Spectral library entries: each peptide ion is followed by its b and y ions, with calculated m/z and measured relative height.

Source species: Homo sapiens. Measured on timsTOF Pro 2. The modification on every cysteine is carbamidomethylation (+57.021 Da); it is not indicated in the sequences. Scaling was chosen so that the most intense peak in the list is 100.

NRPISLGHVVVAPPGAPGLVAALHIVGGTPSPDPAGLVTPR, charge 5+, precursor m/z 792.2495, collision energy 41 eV
MZ:272.172, h:36, assignment:y2
MZ:293.190, h:16, assignment:y5²⁺
MZ:341.206, h:21, assignment:b6²⁺
MZ:373.219, h:28, assignment:y3
MZ:405.745, h:56, assignment:y8²⁺
MZ:438.246, h:32, assignment:b8²⁺
MZ:472.288, h:15, assignment:y4
MZ:487.780, h:100, assignment:b9²⁺
MZ:511.785, h:30, assignment:y10²⁺
MZ:537.314, h:70, assignment:b10²⁺
MZ:555.301, h:37, assignment:y11²⁺
MZ:568.320, h:36, assignment:b5
MZ:585.372, h:73, assignment:y5
MZ:586.849, h:70, assignment:b11²⁺
MZ:603.828, h:61, assignment:y12²⁺
MZ:622.367, h:90, assignment:b12²⁺
MZ:642.393, h:44, assignment:y6
MZ:670.893, h:26, assignment:b13²⁺
MZ:681.404, h:14, assignment:b6
MZ:713.430, h:37, assignment:y7
MZ:719.420, h:21, assignment:b14²⁺
MZ:738.426, h:14, assignment:b7
MZ:747.931, h:30, assignment:b15²⁺
MZ:783.449, h:77, assignment:b16²⁺
MZ:810.483, h:60, assignment:y8
MZ:817.449, h:6, assignment:y17²⁺
MZ:860.486, h:23, assignment:b18²⁺
MZ:875.485, h:24, assignment:b8
MZ:917.028, h:28, assignment:b19²⁺
MZ:925.510, h:34, assignment:y9
MZ:974.553, h:39, assignment:b9
MZ:978.039, h:3, assignment:y20²⁺
MZ:1002.081, h:10, assignment:b21²⁺
MZ:1022.563, h:58, assignment:y10
MZ:1063.092, h:34, assignment:y22²⁺
MZ:1073.621, h:11, assignment:b10
MZ:1109.595, h:29, assignment:y11
MZ:1148.145, h:17, assignment:y24²⁺
MZ:1162.671, h:21, assignment:b24²⁺
MZ:1172.690, h:19, assignment:b11
MZ:1196.671, h:18, assignment:y25²⁺
MZ:1206.648, h:18, assignment:y12
MZ:1219.213, h:22, assignment:b25²⁺
MZ:1243.727, h:22, assignment:b12
MZ:1325.769, h:17, assignment:b28²⁺
MZ:1340.780, h:15, assignment:b13
MZ:1376.293, h:24, assignment:b29²⁺
MZ:1421.738, h:3, assignment:y15
MZ:1468.335, h:19, assignment:b31²⁺
MZ:1520.807, h:15, assignment:y16
MZ:1565.891, h:9, assignment:b16

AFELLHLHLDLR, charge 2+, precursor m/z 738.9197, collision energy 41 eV
MZ:219.113, h:33, assignment:b2
MZ:288.203, h:29, assignment:y2
MZ:348.155, h:33, assignment:b3
MZ:403.230, h:25, assignment:y3
MZ:461.239, h:22, assignment:b4
MZ:516.314, h:28, assignment:y4
MZ:574.324, h:20, assignment:b5
MZ:653.373, h:100, assignment:y5
MZ:711.382, h:32, assignment:b6
MZ:766.457, h:25, assignment:y6
MZ:824.466, h:32, assignment:b7
MZ:903.516, h:55, assignment:y7
MZ:961.525, h:26, assignment:b8
MZ:1016.600, h:26, assignment:y8
MZ:1129.684, h:44, assignment:y9
MZ:1189.636, h:22, assignment:b10
MZ:1258.727, h:16, assignment:y10

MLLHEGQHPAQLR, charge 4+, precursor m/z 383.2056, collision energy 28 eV
MZ:288.203, h:51, assignment:y2
MZ:416.262, h:39, assignment:y3
MZ:453.749, h:60, assignment:y8²⁺
MZ:487.299, h:47, assignment:y4
MZ:584.352, h:74, assignment:y5
MZ:586.800, h:87, assignment:y10²⁺
MZ:678.348, h:100, assignment:b12²⁺
MZ:681.339, h:20, assignment:b6
MZ:721.410, h:92, assignment:y6
MZ:849.469, h:27, assignment:y7
MZ:906.490, h:32, assignment:y8
MZ:1035.533, h:42, assignment:y9

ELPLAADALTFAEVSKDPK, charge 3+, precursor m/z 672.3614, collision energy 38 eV
MZ:359.193, h:91, assignment:y3
MZ:487.287, h:76, assignment:y4
MZ:574.320, h:38, assignment:y5
MZ:673.388, h:41, assignment:y6
MZ:781.409, h:35, assignment:b8
MZ:781.907, h:100, assignment:y15²⁺
MZ:802.430, h:59, assignment:y7
MZ:838.449, h:86, assignment:y16²⁺
MZ:873.468, h:51, assignment:y8
MZ:886.975, h:86, assignment:y17²⁺
MZ:1020.536, h:9, assignment:y9
MZ:1121.584, h:39, assignment:y10

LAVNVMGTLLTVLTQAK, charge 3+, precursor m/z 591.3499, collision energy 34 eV
MZ:447.256, h:40, assignment:y4
MZ:497.308, h:27, assignment:b5
MZ:560.340, h:76, assignment:y5
MZ:659.409, h:83, assignment:y6
MZ:760.456, h:100, assignment:y7
MZ:986.624, h:58, assignment:y9

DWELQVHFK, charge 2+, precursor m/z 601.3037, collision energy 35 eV
MZ:294.181, h:10, assignment:y2
MZ:302.114, h:30, assignment:b2
MZ:431.156, h:30, assignment:b3
MZ:431.240, h:20, assignment:y3
MZ:530.309, h:28, assignment:y4
MZ:544.240, h:19, assignment:b4
MZ:658.367, h:40, assignment:y5
MZ:672.299, h:12, assignment:b5
MZ:771.367, h:18, assignment:b6
MZ:771.451, h:52, assignment:y6
MZ:900.494, h:100, assignment:y7
MZ:908.426, h:4, assignment:b7

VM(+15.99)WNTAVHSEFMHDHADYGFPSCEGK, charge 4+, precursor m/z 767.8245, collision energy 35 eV
MZ:433.190, h:100, assignment:b3
MZ:493.208, h:48, assignment:y4
MZ:677.292, h:67, assignment:y6
MZ:818.387, h:66, assignment:b7
MZ:824.361, h:19, assignment:y7
MZ:851.361, h:59, assignment:b14²⁺
MZ:881.382, h:46, assignment:y8
MZ:1044.446, h:84, assignment:y9
MZ:1057.423, h:37, assignment:y18²⁺
MZ:1125.952, h:72, assignment:y19²⁺
MZ:1211.005, h:83, assignment:y21²⁺